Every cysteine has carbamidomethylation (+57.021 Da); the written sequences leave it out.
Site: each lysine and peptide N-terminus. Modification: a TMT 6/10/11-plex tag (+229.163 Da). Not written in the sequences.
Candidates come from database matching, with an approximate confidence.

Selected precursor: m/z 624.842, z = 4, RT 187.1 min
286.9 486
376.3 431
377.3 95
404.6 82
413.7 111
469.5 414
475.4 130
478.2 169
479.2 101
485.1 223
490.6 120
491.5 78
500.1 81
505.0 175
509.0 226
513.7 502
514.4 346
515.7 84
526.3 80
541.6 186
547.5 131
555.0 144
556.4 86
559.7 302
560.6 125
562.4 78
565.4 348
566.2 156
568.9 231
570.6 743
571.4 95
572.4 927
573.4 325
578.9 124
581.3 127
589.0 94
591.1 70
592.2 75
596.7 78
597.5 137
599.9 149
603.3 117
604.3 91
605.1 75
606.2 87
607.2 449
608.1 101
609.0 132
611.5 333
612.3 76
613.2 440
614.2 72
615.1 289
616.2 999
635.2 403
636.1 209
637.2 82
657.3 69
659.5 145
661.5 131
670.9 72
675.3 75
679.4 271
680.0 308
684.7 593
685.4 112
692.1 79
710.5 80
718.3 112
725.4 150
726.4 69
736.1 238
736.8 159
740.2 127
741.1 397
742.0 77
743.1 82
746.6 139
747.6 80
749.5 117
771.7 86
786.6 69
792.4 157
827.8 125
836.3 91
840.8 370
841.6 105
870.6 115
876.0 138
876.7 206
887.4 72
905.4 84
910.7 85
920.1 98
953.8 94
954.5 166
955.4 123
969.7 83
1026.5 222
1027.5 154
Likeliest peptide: QM[Oxidation]GYTEAIEVIQAASSPVK
Match probability: 99%
Mods: oxidation on M2; Chemical formula: C104[13C]8H184N24[15N]2O35S; Share of listed intensity explained: 36%; Bond coverage: 15 of 18; Protein match: Nuclear factor NF-kappa-B p105 subunit (NFKB1, P19838); Location: 878-896; Precursor neutral mass: 2495.339 Da
Labelled peaks: 286.9: y3++; 376.3: y1+; 377.3: y1+ M+1; 475.4: y2+; 562.4: b3+; 565.4: y9++; 572.4: y3+; 573.4: y3+ M+1; 615.1: y10++; 635.2: b9++; 659.5: y4+; 675.3: b10-H2O++; 679.4: y11++; 684.7: b10++; 725.4: b4+; 726.4: b4+ M+1; 736.1: y12++; 741.1: b11++; 746.6: y5+; 747.6: y5+ M+1; 771.7: y13++; 836.3: y14++; 840.8: b13++; 876.0: b14++; 1026.5: b7+; 1027.5: b7+ M+1

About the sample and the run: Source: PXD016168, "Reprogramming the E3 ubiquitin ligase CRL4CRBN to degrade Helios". Biological source: Homo sapiens. Peptides were generated by digestion with trypsin. Fragmentation was carried out by CID, with Orbitrap Fusion Lumos as the instrument. Fragment masses are of low resolution, good to about 0.5 m/z.